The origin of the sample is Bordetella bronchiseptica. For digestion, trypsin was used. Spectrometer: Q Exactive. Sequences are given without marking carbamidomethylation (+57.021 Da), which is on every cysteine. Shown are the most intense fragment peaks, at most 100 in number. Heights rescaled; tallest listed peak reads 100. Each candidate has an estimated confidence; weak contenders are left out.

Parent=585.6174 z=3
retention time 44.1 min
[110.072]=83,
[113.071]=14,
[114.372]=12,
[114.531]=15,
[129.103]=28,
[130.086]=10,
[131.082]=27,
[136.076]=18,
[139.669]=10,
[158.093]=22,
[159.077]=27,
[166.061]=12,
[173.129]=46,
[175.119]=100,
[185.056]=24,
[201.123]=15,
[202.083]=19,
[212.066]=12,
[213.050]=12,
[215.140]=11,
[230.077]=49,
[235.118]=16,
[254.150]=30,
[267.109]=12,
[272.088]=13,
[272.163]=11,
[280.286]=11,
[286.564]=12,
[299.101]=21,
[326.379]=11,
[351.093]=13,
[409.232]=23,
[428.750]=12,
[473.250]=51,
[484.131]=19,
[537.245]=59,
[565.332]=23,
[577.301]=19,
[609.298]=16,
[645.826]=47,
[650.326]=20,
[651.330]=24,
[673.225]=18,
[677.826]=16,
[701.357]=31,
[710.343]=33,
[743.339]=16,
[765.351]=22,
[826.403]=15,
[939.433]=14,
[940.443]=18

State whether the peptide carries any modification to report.
Yes, specifically oxidation on M7.

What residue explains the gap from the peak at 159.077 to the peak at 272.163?
Taking the difference yields 113.086, in agreement with leucine or isoleucine (L/I), residue mass 113.084.

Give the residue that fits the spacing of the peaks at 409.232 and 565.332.
The difference is 156.100, which corresponds to arginine (R), residue mass 156.101.

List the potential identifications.
ASIEHNM[Oxidation]LYDRPHR, 99%

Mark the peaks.
y1+ +R = 175.119, y3+ +PH = 409.232, y4+ +R = 565.332, y9++ = 609.298, y10++ +H = 677.826, b2+ +AS = 159.077, b3+ +I = 272.163, y1-NH3+ = 158.093, y6-NH3+ = 826.403, y9-CH4SO++ = 577.301, y10-CH4SO++ = 645.826, b3-H2O+ = 254.150, a2+ = 131.082, H immonium = 110.072, Y immonium = 136.076

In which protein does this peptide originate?
Histidine--tRNA ligase (hisS, Q7WHN1), residues 95 to 108.

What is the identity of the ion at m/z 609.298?
m/z 609.298: y9++, the last 9 residues (NMLYDRPHR), charge 2+.

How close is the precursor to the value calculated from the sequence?
The m/z should be 585.6179 in theory, so the error is -0.8 ppm.

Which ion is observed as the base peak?
m/z 175.119 is y1+: the last residue (R), charge 1+.